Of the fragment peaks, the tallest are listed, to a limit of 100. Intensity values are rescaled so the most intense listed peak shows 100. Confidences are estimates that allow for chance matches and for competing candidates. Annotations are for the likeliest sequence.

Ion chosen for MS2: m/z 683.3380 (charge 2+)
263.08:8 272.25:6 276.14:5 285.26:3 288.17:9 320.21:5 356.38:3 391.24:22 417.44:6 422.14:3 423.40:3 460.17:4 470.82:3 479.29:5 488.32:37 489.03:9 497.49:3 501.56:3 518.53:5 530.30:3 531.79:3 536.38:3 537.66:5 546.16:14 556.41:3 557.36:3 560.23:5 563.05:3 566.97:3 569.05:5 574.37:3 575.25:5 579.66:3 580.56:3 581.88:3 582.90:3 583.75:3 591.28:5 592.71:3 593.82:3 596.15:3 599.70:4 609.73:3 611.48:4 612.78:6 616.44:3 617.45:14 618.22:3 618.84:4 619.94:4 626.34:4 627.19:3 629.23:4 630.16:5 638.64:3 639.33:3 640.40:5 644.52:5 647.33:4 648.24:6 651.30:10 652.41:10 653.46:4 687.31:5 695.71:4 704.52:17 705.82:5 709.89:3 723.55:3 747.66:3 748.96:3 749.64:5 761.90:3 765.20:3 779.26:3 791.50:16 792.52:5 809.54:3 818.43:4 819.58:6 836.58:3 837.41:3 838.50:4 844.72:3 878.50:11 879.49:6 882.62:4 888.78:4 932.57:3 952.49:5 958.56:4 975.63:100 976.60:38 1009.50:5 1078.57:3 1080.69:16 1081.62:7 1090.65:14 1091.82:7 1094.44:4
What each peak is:
| m/z | ion |
|---|---|
| 288.17 | y_2 |
| 617.45 | y_5 |
| 704.52 | y_6 |
| 791.50 | y_7 |
| 878.50 | y_8 |
| 975.63 | y_9 |
| 1090.65 | y_10 |
| 546.16 | y_10^2 |
| 276.14 | b_3 |
| 391.24 | b_4 |
| 488.32 | b_5 |
| 575.25 | b_6 |
| 1078.57 | b_11 |
| 958.56 | y_9-17 |
| 557.36 | b_6-18 |
| 818.43 | b_9-18 |
| 792.52 | y_7+i |
| 879.49 | y_8+i |
| 976.60 | y_9+i |
| 1091.82 | y_10+i |
What it could be:
1. AGFDPSSSSLEIR	very high, 99%
PTMs: none
Calculated monoisotopic mass: 1364.6572 Da
Precursor error: +3.1 ppm
Matched intensity: 50%
Bond coverage: 7 of 12
Precursor neutral mass: 1364.661 Da

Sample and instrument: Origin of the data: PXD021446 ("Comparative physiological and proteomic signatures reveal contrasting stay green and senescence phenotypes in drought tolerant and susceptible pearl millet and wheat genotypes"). Species listed for the study: Triticum aestivum and [Pennisetum] glaucum subsp. monodii. The sample: extract: total protein, SDS-PAGE pre-fractionated, in-gel tryptic digest. Proteins were digested with trypsin. The instrument was LTQ Orbitrap Elite, and the fragmentation method was CID. Fragment tolerance: 0.5 m/z.